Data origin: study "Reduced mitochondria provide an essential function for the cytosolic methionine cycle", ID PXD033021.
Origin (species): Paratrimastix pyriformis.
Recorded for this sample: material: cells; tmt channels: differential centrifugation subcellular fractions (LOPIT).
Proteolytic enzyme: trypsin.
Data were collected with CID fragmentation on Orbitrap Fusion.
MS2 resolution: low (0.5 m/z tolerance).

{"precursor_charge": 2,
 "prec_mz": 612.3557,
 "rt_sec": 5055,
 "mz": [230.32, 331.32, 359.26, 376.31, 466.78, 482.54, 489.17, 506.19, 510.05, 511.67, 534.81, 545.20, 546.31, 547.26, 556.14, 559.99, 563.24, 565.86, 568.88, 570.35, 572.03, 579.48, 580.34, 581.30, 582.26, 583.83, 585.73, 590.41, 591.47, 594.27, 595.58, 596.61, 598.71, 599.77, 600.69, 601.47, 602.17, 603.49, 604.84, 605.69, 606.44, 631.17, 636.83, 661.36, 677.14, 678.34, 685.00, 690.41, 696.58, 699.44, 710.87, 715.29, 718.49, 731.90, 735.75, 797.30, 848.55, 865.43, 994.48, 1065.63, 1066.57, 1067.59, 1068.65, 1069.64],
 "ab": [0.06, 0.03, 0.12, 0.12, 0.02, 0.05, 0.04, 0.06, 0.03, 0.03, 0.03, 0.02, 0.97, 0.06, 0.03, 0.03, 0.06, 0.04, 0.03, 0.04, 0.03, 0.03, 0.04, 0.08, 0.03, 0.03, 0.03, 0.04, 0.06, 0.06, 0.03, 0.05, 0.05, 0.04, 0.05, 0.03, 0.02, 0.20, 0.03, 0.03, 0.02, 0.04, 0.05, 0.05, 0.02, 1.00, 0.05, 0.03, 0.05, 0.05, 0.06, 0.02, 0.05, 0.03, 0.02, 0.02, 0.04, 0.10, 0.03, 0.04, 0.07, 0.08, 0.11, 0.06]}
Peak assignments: 359.26 b1, 376.31 y1, 506.19 b2, 545.20 b3-H2O, 546.31 y3, 547.26 y3 13C, 563.24 b3, 603.49 p-H2O++, 678.34 b4, 865.43 y6
Sequence: (+229.16)-EFGN(+0.98)GIK(+229.16) (99%)
Calculated monoisotopic mass: 1222.6963 Da
Error: +0.4 ppm
Intensity explained: 55%
Cleavages seen: 5 of 6
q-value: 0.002
Protein's organism: Paratrimastix pyriformis
Neutral mass: 1222.697 Da